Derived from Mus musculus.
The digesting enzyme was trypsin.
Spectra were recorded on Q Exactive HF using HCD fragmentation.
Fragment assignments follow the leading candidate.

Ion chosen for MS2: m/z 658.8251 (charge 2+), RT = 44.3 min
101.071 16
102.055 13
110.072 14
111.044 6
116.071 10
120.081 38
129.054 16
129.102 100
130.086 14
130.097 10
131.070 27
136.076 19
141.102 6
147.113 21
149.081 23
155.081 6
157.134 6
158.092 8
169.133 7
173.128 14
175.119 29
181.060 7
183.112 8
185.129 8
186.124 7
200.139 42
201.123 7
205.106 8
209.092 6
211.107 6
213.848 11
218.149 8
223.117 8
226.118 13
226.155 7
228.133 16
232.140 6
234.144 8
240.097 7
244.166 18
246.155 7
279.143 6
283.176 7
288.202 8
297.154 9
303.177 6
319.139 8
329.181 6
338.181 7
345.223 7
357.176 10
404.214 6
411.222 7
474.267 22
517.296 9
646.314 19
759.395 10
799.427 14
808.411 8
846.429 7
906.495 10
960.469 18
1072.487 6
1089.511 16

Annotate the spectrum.
175.119: y1, 246.155: y2, 474.267: y4, 646.314: y6, 759.395: y7, 846.429: y8, 960.469: y9, 1089.511: y10, 228.133: b2, 357.176: b3, 158.092: y1-17, 1072.487: y10-17, 211.107: b2-17, 200.139: a2, 329.181: a3, 102.055: immonium E

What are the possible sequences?
* NLENSLGDVEAR 0.99

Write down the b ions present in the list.
b2 and b3.

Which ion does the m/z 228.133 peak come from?
That peak, m/z 228.133, is b2: the first 2 residues (NL), charge 1+.

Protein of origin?
Keratin, type I cytoskeletal 18 (Krt18, P05784), residues 312 to 323.